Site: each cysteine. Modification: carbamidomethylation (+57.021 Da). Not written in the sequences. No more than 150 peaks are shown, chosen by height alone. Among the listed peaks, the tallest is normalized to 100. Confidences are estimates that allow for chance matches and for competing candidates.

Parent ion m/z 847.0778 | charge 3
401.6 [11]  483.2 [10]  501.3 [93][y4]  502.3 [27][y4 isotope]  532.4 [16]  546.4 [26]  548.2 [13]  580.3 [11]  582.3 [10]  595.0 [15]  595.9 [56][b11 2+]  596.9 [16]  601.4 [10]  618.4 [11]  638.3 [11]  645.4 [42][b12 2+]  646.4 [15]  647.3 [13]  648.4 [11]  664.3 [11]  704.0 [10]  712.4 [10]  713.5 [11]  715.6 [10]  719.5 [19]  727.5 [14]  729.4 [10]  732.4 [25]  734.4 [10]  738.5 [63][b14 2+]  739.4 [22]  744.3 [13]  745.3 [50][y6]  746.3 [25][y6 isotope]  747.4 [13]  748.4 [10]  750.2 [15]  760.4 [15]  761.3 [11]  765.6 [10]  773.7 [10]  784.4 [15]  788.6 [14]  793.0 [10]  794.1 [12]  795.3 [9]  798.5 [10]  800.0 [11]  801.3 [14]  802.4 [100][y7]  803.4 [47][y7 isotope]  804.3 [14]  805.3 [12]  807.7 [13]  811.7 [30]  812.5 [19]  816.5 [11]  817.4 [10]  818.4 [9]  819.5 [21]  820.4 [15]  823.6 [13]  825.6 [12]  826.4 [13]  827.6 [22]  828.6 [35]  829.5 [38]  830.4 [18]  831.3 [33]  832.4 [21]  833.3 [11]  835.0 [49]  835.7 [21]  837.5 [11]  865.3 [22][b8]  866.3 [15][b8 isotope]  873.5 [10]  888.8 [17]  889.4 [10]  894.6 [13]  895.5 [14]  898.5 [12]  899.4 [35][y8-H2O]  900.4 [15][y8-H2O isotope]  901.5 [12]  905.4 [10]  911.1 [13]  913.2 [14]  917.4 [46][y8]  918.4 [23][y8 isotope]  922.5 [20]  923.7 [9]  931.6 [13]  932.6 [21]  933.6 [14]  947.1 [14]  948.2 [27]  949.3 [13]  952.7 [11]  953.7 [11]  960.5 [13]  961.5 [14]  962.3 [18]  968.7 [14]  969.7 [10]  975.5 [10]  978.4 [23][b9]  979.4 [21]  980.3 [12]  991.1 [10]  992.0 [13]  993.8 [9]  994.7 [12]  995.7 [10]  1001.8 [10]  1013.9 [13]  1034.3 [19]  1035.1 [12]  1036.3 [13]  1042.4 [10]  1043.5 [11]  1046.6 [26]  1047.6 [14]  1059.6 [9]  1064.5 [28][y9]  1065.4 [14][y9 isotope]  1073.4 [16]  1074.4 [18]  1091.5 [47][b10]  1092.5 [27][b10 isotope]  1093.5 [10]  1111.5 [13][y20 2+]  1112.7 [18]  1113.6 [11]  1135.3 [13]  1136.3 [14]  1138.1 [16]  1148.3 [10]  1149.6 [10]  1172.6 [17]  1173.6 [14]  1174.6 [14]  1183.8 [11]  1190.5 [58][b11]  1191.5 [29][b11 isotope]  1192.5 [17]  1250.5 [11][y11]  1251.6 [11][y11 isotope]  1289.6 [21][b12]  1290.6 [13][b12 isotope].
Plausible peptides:
- VMSM[Oxidation]VDSVLLVVDAFDGPM[Oxidation]PQTR (confidence 0.70)
- VM[Oxidation]SMVDSVLLVVDAFDGPM[Oxidation]PQTR (confidence 0.30)

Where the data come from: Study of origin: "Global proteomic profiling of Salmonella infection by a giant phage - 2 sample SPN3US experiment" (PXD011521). The study profiles the proteome of Salmonella enterica serovar Typhimurium cells infected with the giant phage SPN3US. It compares them with an uninfected culture at 20 minutes post infection. Each sample's gel lane was cut into six slices that were analysed separately. Protease: trypsin. Instrument for these spectra: LTQ Orbitrap Velos. The fragment scans are low resolution (about ±0.5 m/z).